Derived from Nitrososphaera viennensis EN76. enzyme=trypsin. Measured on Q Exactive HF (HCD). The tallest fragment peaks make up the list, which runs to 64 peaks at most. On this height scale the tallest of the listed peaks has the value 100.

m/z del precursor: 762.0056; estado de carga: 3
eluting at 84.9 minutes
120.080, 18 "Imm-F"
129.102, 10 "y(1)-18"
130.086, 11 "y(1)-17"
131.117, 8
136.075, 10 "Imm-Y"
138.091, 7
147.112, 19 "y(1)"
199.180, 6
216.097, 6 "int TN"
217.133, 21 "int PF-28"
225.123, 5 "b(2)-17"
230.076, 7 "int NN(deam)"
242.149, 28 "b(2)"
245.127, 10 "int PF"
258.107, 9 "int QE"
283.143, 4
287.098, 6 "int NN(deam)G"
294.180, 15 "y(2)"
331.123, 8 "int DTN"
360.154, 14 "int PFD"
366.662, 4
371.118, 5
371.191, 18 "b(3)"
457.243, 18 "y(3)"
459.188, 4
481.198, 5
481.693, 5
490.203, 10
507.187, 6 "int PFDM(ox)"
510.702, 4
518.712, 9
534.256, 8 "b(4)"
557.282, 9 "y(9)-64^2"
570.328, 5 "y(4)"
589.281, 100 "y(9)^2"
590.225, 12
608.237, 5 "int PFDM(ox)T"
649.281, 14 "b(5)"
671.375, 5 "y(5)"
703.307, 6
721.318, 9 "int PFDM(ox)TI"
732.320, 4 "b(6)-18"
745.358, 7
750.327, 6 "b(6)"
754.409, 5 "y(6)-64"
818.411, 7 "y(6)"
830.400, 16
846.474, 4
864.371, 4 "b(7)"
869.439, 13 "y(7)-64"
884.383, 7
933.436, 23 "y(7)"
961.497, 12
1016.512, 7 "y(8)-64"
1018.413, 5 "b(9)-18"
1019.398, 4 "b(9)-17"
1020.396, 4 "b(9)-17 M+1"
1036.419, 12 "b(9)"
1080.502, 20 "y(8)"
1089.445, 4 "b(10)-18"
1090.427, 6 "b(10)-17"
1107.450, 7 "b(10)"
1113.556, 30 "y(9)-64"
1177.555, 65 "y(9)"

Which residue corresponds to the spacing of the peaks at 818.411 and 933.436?
Observed 115.025, residue mass 115.027, matched to aspartate (D).

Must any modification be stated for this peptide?
Reportable modification: yes; deamidation on N8 and oxidation on M14.

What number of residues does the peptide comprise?
19 amino acid residues.

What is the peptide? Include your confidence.
IQEYDTNN(deam)GAPFDM(ox)TIYFK - 0.95

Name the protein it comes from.
Uncharacterized protein (NVIE_027290, A0A060HPE4), residues 145 to 163.